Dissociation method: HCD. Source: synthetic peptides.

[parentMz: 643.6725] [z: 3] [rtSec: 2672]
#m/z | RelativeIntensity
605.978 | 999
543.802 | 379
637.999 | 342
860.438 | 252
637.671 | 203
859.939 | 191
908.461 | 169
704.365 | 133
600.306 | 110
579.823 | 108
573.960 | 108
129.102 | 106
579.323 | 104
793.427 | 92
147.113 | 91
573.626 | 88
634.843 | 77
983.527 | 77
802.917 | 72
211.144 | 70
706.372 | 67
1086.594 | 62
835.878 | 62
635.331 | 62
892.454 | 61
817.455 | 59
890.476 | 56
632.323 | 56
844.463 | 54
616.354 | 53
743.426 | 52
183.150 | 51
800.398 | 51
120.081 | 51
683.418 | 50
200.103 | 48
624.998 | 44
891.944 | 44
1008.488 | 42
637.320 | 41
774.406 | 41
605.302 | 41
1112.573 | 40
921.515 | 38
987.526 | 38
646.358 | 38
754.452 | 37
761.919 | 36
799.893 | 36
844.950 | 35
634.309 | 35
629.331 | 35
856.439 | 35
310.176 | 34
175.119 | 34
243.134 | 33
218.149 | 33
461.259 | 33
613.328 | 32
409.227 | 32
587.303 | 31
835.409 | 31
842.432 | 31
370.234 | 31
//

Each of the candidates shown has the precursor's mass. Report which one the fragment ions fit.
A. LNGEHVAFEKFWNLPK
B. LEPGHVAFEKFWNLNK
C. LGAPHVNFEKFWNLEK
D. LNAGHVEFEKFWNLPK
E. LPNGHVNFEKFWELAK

Best fit: E
Matched b and y ions: 3 for A, 6 for B, 3 for C, 3 for D and 15 for E.

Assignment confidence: 0.99
Matched peaks: [(147.11, "y1"), (218.15, "y2"), (646.36, "y5"), (793.43, "y6"), (921.52, "y7"), (461.26, "y7++"), (774.41, "y12++"), (802.92, "y13++"), (859.94, "y14++"), (573.63, "y14+++"), (908.46, "y15++"), (605.98, "y15+++"), (211.14, "b2"), (1008.49, "b9"), (799.89, "b13++"), (856.44, "b14++"), (891.94, "b15++"), (129.10, "y1-H2O"), (629.33, "y5-NH3"), (183.15, "a2"), (637.67, "parent-H2O+++"), (638.00, "parent-NH3+++"), (120.08, "immonium F"), (573.96, "y14+++ M+1"), (800.40, "b13++ M+1"), (860.44, "y14++ M+1")]